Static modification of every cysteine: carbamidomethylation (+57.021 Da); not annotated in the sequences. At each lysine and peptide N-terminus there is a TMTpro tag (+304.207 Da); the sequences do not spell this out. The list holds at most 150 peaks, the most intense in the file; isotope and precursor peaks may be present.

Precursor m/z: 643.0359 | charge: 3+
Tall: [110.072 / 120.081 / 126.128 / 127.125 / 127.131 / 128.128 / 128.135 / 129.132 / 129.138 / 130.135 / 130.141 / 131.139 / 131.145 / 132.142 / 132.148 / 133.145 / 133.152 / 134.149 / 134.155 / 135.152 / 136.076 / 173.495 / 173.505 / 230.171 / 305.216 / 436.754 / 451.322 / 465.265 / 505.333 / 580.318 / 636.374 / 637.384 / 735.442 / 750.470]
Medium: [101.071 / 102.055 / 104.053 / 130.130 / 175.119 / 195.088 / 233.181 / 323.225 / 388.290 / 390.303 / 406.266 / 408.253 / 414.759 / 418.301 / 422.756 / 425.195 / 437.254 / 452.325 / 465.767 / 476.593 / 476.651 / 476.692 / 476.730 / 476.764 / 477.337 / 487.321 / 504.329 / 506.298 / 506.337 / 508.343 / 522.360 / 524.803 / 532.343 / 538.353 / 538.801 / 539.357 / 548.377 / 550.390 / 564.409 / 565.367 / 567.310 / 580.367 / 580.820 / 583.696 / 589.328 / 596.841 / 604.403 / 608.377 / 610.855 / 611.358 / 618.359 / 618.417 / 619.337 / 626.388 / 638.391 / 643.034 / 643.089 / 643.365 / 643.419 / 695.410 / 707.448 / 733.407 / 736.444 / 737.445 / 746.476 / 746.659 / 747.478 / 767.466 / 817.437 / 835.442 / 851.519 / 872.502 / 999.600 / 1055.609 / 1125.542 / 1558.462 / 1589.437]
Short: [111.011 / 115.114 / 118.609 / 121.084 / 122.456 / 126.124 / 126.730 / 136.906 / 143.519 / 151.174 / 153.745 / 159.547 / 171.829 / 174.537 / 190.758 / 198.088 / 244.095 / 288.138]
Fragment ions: 451.322 is y1 | 580.367 is y2 | 750.470 is y4 | 851.519 is y5 | 1055.609 is y7 | 596.841 is y8 2+ | 406.266 is b1 | 505.333 is b2 | 636.374 is b3 | 735.442 is b4 | 872.502 is b5 | 436.754 is b5 2+ | 465.265 is b6 2+ | 538.801 is b7 2+ | 589.328 is b8 2+ | 487.321 is b2-H2O | 618.359 is b3-H2O | 580.318 is b8-H2O 2+ | 477.337 is a2 | 608.377 is a3 | 707.448 is a4 | 195.088 is internal HG | 102.055 is Imm-E | 104.053 is Imm-M | 110.072 is Imm-H | 120.081 is Imm-F | 305.216 is whole tag | 126.124 is tag reporter | 126.128 is tag reporter | 127.125 is tag reporter | 127.131 is tag reporter | 128.128 is tag reporter | 128.135 is tag reporter | 129.132 is tag reporter | 129.138 is tag reporter | 130.130 is tag reporter | 130.135 is tag reporter | 130.141 is tag reporter | 131.139 is tag reporter | 131.145 is tag reporter | 132.142 is tag reporter | 132.148 is tag reporter | 133.145 is tag reporter | 133.152 is tag reporter | 134.149 is tag reporter | 134.155 is tag reporter | 135.152 is tag reporter | 121.084 is Imm-F M+1 | 437.254 is b5 2+ M+1 | 452.325 is y1 M+1 | 465.767 is b6 2+ M+1 | 506.337 is b2 M+1 | 580.820 is b8-H2O 2+ M+1 | 736.444 is b4 M+1 | 737.445 is b4 M+2
Assignment: TVMVHGFTLGEK
Certainty: 0.99
Mods: only the fixed ones | Mass error: -1.8 ppm | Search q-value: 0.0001 | Source protein: Isoleucine--tRNA ligase, mitochondrial (Iars2, Q8BIJ6)

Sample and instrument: Taxonomy: Mus musculus. Digestion of the proteins employed trypsin. Instrument and fragmentation method: Orbitrap Fusion, HCD.